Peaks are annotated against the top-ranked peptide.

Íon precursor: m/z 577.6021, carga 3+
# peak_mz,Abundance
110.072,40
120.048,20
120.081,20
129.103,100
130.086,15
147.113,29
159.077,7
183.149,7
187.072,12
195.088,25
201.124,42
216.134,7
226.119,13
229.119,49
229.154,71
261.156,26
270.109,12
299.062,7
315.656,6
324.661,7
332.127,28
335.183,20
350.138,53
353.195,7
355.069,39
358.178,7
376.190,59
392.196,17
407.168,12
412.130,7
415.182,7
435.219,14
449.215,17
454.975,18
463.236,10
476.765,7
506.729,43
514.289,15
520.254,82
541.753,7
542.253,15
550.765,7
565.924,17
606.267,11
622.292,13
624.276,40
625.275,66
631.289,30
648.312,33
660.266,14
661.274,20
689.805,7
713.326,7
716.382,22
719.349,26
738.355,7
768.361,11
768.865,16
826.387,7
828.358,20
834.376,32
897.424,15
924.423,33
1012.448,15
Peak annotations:
- 147.11: y1+
- 261.16: y2+
- 392.20: y3+
- 463.24: y4+
- 520.25: y5+
- 648.31: y6+
- 324.66: y6++
- 719.35: y7+
- 834.38: y8+
- 689.81: y14++
- 216.13: b2+
- 353.20: b3+
- 622.29: b6+
- 826.39: b8+
- 897.42: b9+
- 449.22: b9++
- 1012.45: b10+
- 506.73: b10++
- 542.25: b11++
- 606.27: b12++
- 129.10: y1-H2O+
- 130.09: y1-NH3+
- 631.29: y6-NH3+
- 335.18: b3-H2O+
- 270.11: int. PGD
- 407.17: int. HPGD
- 110.07: immonium H
- 120.08: immonium F
Proposed sequence: SKHPGDFGADAQGAMNK - almost certain
Modifications: none
Elemental formula: C72H111N23O25S
Theoretical neutral mass: 1729.7842 Da
Mass error: +0.1 ppm
Intensity explained: 46%
Bond coverage: 12 of 16
Protein: Myoglobin (MB, P02144)
Protein's organism: Homo sapiens
Residues the ladder does not order: S1-K2, P4-D6, F7-G8

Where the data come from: The sample comes from Homo sapiens. Fragmentation was done with HCD.